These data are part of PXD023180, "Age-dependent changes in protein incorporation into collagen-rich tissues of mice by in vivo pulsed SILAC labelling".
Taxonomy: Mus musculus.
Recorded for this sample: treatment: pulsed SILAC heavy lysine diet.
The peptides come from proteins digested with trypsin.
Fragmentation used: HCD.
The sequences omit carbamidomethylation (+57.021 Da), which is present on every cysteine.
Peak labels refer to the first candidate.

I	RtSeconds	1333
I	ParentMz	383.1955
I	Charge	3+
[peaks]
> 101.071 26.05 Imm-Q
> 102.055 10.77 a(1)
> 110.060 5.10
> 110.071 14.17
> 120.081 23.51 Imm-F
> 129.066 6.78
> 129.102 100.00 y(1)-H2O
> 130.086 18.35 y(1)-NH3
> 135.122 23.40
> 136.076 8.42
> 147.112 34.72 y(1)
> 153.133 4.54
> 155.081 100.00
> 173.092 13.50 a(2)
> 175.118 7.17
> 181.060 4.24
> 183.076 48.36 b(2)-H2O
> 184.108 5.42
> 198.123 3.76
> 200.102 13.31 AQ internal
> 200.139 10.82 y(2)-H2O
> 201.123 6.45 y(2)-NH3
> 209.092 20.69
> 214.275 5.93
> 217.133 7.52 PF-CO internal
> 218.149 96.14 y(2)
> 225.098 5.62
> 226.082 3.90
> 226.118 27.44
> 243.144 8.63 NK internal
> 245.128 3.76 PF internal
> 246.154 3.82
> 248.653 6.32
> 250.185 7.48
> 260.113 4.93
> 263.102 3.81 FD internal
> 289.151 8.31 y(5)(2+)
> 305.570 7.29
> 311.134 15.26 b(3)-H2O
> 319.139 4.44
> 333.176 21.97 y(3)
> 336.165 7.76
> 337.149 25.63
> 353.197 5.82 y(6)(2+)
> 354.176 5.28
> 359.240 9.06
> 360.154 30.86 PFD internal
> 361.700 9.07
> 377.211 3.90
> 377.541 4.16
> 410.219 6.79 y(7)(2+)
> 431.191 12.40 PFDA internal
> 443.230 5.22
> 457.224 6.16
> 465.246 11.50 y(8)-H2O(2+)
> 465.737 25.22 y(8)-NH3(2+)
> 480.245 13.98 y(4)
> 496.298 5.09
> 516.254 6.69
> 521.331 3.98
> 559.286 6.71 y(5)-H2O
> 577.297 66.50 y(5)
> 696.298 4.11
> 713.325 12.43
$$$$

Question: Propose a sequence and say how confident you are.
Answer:
1. EAQNKPFDAK (confident)